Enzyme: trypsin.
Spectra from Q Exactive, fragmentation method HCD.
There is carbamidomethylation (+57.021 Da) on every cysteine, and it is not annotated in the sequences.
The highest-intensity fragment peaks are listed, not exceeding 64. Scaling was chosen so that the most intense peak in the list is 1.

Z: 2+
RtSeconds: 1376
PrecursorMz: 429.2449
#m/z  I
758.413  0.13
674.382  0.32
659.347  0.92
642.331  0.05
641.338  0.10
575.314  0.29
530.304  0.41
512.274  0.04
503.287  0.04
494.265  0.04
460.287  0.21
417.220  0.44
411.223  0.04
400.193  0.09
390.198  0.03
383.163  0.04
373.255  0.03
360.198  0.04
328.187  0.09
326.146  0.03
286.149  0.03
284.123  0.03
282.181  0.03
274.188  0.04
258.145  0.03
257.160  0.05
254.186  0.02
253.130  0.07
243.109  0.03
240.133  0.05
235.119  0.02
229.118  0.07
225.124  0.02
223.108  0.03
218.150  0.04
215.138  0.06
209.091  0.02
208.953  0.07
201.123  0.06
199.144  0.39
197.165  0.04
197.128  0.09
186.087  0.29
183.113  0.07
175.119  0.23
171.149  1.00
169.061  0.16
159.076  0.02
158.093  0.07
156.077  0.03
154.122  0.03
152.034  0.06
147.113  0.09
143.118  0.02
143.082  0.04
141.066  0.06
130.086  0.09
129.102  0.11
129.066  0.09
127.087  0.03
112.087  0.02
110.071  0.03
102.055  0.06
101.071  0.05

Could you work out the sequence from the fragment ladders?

Precursor m/z 429.2449, charge 2+, neutral mass 856.475 Da.

y series (read from the C-terminus; start 19.018, water plus a proton):
y1 175.119: +156.101 = R
y3 360.198: +185.079 = a gap, perhaps A + N, or G + Q
y4 417.220: +57.022 = G
y5 530.304: +113.084 = L/I
y6 659.347: +129.043 = E
y7 758.413: +99.066 = V
End of the y ladder to MH+: 99.07 = V

b series | from N-terminus | start H+ (1.007):
b2 199.144: +198.137 = perhaps V + V
b3 328.187: +129.043 = E

From these steps alone: VVELG[185.079 Da]R. Read L as L or I.

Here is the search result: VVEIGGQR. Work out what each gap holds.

GQ accounts for the 185.079 gap (calc. 185.080).
Calculated mass 856.477 Da; observed 856.475 Da.

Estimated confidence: very strong
Peak identities: 171.149 -> a2, 659.347 -> y6, 417.220 -> y4, 530.304 -> y5, 199.144 -> b2, 186.087 -> int(GQ), 175.119 -> y1, 758.413 -> y7, 641.338 -> y6-H2O, 328.187 -> b3, 400.193 -> y4-NH3, 229.118 -> int(VE), 158.093 -> y1-NH3, 102.055 -> imm. E, 201.123 -> int(VE-CO), 101.071 -> imm. Q, 360.198 -> y3, 286.149 -> y2-NH3, 243.109 -> int(GGQ), 112.087 -> imm. R-NH3